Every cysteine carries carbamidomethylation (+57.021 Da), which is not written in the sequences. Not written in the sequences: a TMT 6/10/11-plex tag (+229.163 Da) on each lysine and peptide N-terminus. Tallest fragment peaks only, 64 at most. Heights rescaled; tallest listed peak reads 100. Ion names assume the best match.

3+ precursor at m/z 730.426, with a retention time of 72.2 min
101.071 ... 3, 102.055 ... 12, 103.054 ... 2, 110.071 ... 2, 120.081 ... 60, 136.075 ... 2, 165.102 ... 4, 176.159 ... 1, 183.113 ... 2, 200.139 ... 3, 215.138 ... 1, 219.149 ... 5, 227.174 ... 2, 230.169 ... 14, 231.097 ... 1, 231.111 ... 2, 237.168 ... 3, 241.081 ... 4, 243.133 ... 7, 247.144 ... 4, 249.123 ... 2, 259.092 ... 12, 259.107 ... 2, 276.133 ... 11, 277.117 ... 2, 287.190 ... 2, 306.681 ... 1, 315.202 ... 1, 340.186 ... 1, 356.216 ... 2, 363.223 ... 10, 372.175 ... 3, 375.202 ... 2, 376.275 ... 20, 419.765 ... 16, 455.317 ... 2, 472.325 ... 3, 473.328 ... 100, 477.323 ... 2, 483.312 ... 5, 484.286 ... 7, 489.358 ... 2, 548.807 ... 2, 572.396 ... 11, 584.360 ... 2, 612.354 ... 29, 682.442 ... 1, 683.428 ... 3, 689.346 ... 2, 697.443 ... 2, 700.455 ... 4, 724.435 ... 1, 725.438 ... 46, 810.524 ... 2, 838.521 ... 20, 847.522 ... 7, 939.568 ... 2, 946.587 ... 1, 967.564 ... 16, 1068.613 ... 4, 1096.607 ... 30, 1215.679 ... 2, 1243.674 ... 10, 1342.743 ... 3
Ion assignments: 101.071 immonium Q | 102.055 immonium E | 120.081 immonium F | 215.138 internal-EL-CO | 219.149 internal-FV-CO | 227.174 internal-LL | 230.169 whole tag | 231.097 internal-EE-CO | 237.168 y2 2+ | 241.081 internal-EE-H2O | 243.133 internal-EL | 247.144 internal-FV | 249.123 internal-EF-CO | 259.092 internal-EE | 259.107 internal-EF-H2O | 276.133 internal-FQ | 277.117 internal-EF | 287.190 b1 | 356.216 internal-ELL | 372.175 internal-LEE | 375.202 internal-VFQ | 376.275 y1 | 455.317 a3 | 473.328 y2 | 483.312 b3 | 572.396 y3 | 584.360 a4 | 612.354 b4 | 682.442 y4-H2O | 683.428 y4-NH3 | 697.443 a5 | 700.455 y4 | 725.438 b5 | 810.524 a6 | 838.521 b6 | 847.522 y5 | 939.568 a7 | 946.587 y6 | 967.564 b7 | 1068.613 a8 | 1096.607 b8 | 1215.679 a9 | 1243.674 b9 | 1342.743 b10
Potential peptides:
1. GPVELLEEFVFQVPK 99%
PTMs: only the fixed ones
Elemental formula: C99[13C]8H167N19[15N]2O27
Explained intensity: 88%
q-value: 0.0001

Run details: Derived from Homo sapiens. Proteins were subjected to digestion with trypsin. Acquired on Q Exactive with HCD.